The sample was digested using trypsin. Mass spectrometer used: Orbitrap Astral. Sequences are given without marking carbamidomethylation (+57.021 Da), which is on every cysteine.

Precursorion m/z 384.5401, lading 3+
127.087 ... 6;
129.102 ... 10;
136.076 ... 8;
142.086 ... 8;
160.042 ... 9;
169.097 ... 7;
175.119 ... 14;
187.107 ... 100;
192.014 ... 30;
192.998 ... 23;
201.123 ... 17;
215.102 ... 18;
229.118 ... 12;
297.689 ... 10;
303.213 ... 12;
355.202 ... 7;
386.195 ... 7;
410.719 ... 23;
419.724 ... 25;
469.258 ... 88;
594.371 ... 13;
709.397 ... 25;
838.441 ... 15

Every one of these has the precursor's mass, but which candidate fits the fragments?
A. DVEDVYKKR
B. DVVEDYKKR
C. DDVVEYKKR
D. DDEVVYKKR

Option: B; peptide: DVVEDYKKR.

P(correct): 99%
Peak labels: 136.08 immonium Y | 175.12 y1 | 187.11 a2 | 201.12 int(VE-CO) | 215.10 b2 | 229.12 int(VE) | 297.69 y4 2+ | 303.21 y2 | 355.20 y5 2+ | 410.72 y6-H2O 2+ | 419.72 y6 2+ | 469.26 y7 2+ | 594.37 y4 | 709.40 y5 | 838.44 y6